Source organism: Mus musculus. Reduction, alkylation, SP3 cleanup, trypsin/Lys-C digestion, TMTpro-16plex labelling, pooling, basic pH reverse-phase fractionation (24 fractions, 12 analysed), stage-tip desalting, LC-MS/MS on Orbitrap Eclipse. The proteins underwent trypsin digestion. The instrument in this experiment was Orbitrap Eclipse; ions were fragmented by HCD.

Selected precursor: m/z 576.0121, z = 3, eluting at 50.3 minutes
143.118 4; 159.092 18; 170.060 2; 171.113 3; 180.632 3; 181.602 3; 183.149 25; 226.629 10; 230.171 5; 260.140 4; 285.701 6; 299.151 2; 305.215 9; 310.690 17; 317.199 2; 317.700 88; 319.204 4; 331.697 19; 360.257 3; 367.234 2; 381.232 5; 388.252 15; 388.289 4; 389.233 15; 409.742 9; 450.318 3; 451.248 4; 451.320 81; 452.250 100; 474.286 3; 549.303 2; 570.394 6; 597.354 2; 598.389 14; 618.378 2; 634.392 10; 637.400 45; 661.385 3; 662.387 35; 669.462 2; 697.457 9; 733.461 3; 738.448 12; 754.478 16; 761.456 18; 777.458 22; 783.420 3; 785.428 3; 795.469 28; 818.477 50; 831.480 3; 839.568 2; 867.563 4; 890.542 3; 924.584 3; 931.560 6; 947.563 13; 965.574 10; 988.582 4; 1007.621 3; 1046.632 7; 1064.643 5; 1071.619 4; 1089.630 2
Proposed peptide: (tmtpro)-M(ox)PIVGLGTWK(tmtpro), probability 85% / (tmtpro)-M(ox)PLVGLGTWK(tmtpro), probability 15%
Mods: a TMTpro tag on the N-terminus, oxidation on M1 and a TMTpro tag on K10
Calculated monoisotopic mass: 1725.0144 Da
Explained intensity: 71%
Cleavages seen: 9 of 9
Neutral mass: 1725.014 Da
Order taken from the database: none
Ion assignments (best match): 451.32 [y1 +K(tmtpro)], 637.40 [y2 +W], 319.20 [y2++], 738.45 [y3 +T], 795.47 [y4 +G], 965.57 [y6 +GL], 1064.64 [y7 +V], 452.25 [b1 +(tmtpro)-M(ox)], 549.30 [b2 +P], 662.39 [b3 +I], 761.46 [b4 +V], 818.48 [b5 +G], 931.56 [b6 +L], 988.58 [b7 +G], 1089.63 [b8 +T], 310.69 [y2-NH3++], 777.46 [y4-H2O], 389.23 [y4-H2O++], 890.54 [y5-H2O], 947.56 [y6-H2O], 474.29 [y6-H2O++], 1046.63 [y7-H2O], 598.39 [b3-CH4SO], 697.46 [b4-CH4SO], 754.48 [b5-CH4SO], 867.56 [b6-CH4SO], 924.58 [b7-CH4SO], 1071.62 [b8-H2O], 634.39 [a3], 733.46 [a4], 143.12 [GL-CO internal], 171.11 [GL internal], 367.23 [PIVG internal], 159.09 [imm. W], 305.22 [whole tag]